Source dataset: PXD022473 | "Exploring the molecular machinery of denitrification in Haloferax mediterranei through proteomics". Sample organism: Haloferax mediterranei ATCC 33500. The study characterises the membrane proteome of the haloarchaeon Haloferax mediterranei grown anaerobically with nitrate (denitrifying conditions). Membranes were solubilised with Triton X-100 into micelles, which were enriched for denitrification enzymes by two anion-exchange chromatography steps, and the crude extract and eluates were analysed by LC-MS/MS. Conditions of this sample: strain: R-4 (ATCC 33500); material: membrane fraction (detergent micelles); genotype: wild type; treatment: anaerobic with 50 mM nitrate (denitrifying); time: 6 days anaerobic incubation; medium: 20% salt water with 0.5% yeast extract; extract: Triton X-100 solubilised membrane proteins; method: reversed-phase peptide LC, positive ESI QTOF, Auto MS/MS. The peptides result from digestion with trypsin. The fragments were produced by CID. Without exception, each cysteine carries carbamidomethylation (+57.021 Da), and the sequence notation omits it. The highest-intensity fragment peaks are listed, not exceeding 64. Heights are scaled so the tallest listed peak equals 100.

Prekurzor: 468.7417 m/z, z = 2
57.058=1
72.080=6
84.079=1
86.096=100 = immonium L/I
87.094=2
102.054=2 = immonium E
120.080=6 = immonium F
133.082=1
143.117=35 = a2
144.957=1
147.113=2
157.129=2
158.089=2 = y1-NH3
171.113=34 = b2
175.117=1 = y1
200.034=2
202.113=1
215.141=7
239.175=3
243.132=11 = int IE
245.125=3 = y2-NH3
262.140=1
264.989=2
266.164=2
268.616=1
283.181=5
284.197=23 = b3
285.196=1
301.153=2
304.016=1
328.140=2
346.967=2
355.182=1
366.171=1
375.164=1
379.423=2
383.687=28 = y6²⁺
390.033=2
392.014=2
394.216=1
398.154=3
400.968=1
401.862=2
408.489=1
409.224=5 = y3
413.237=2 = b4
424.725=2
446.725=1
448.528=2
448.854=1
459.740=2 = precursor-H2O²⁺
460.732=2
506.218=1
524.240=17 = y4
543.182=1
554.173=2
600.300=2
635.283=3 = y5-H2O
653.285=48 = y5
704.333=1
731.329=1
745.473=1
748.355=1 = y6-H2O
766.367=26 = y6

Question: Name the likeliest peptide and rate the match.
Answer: {"GLIEDFSR": "firm, 99%"}

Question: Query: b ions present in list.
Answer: b2, b3 and b4.

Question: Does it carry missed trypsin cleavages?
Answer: Count: 0.